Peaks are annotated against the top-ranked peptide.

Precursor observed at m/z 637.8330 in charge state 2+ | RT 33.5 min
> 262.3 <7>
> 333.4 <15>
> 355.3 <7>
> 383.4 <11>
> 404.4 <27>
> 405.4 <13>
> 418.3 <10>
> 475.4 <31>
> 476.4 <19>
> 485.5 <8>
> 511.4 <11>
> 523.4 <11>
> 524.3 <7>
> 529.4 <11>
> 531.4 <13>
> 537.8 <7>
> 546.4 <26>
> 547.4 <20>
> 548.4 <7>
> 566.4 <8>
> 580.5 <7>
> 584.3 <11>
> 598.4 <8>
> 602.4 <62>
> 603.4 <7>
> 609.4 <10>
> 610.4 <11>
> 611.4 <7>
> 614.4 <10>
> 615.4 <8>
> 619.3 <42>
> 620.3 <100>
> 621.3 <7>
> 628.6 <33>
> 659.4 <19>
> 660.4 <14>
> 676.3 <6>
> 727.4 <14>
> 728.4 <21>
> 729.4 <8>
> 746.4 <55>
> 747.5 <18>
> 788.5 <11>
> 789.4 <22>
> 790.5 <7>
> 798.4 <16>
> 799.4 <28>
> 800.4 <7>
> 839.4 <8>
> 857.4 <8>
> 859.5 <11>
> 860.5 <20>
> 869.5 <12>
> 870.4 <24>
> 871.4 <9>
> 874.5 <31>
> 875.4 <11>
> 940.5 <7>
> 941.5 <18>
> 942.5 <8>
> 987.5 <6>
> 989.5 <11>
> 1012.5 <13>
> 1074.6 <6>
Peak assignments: 418.3 = y4; 531.4 = y5; 659.4 = y6; 746.4 = y7; 874.5 = y8; 987.5 = y9; 1074.6 = y10; 537.8 = y10 2+; 529.4 = b5; 857.4 = b8; 728.4 = y7-H2O; 511.4 = b5-H2O; 598.4 = b6-H2O; 727.4 = b7-NH3; 839.4 = b8-H2O; 628.6 = precursor-H2O 2+; 747.5 = y7 13C; 875.4 = y8 13C
Proposed peptides: {"EASLQSQLEAAK": 0.99}
PTMs: none
Formula: C53H91N15O21
Intensity explained: 28%
Bond coverage: 7 of 11
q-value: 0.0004
From protein: GRIP domain-containing protein (CHLRE_05g236050v5, A0A2K3DSS4)
Location: 1172-1183
Protein's organism: Chlamydomonas reinhardtii
Precursor neutral mass: 1273.651 Da
Order taken from the database: E1-A2, E9-K12

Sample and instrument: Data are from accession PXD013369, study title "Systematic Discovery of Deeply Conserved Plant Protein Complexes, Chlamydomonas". Sample species: Chlamydomonas reinhardtii. Sample details: run type: fraction series; material: whole cells; fraction: 50. The enzyme used for digestion was trypsin. Ions fragmented via CID. The fragment scans are low resolution (about ±0.5 m/z).